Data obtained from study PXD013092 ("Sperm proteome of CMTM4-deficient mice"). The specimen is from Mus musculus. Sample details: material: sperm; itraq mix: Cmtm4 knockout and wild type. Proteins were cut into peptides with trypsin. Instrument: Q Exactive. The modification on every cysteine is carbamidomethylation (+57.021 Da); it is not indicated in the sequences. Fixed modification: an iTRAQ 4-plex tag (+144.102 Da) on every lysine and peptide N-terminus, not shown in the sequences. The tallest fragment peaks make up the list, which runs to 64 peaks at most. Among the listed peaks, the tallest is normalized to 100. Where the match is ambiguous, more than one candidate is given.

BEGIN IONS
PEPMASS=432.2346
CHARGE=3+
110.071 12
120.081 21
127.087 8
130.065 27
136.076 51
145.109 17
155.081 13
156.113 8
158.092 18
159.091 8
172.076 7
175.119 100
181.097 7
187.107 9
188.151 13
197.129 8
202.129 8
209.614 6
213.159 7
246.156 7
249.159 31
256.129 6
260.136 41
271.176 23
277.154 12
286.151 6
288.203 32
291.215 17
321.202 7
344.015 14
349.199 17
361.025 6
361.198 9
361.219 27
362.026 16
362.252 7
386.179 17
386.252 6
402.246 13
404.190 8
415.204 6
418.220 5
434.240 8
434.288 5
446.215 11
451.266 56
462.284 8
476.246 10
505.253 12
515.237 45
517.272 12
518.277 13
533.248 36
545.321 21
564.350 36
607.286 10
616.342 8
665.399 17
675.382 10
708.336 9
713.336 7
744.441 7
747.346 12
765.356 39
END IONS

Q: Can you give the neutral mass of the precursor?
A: Take the m/z, subtract 1.00728, multiply what remains by 3, and you get 1293.682 Da.

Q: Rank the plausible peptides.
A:
- DWSPTLYIR (0.99)

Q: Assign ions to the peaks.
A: 175.119: y(1); 288.203: y(2); 451.266: y(3); 564.350: y(4); 665.399: y(5); 260.136: b(1); 446.215: b(2); 533.248: b(3); 158.092: y(1)-NH3; 271.176: y(2)-NH3; 434.240: y(3)-NH3; 744.441: y(6)-H2O; 515.237: b(3)-H2O; 713.336: b(5)-H2O; 418.220: a(2); 505.253: a(3); 249.159: int LY-CO; 277.154: int LY; 136.076: imm(Y); 159.091: imm(W); 145.109: cleaved tag

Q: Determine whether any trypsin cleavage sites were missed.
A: No site was missed.

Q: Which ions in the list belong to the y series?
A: y1, y2, y3, y4 and y5.

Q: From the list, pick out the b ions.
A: b1, b2 and b3.

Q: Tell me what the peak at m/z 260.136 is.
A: m/z 260.136 corresponds to b(1), i.e. the first residue (D), charge 1+.